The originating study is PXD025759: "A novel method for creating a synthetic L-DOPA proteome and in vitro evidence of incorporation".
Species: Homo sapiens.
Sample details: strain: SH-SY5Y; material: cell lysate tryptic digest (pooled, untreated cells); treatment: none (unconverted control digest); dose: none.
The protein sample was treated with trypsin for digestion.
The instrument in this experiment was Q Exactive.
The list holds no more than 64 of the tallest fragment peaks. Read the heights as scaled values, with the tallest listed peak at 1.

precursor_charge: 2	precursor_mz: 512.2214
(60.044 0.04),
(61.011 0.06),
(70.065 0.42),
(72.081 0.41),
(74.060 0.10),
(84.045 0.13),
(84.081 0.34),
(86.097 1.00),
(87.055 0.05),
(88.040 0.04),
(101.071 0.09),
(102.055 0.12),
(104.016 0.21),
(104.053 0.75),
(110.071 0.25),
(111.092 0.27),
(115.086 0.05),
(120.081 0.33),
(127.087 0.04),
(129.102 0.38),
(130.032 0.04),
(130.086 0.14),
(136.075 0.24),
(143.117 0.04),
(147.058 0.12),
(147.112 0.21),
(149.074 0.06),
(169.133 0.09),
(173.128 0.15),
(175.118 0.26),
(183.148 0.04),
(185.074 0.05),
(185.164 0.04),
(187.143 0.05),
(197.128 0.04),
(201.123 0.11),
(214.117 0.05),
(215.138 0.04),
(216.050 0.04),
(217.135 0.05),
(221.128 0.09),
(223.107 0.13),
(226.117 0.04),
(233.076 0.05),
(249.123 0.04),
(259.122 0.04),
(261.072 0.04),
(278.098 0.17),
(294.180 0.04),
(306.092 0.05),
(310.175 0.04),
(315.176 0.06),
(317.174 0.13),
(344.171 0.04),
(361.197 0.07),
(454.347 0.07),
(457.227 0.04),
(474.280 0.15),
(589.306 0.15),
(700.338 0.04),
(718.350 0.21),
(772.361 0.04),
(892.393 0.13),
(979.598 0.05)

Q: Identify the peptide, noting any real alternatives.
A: MC(pam)EDLWR 99%

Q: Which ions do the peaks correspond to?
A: 84.045 is immonium E-H2O; 86.097 is immonium L/I; 88.040 is immonium D; 102.055 is immonium E; 104.053 is immonium M; 175.118 is y1; 278.098 is a2; 306.092 is b2; 344.171 is y2-NH3; 361.197 is y2; 474.280 is y3; 589.306 is y4; 700.338 is y5-H2O; 718.350 is y5; 892.393 is y6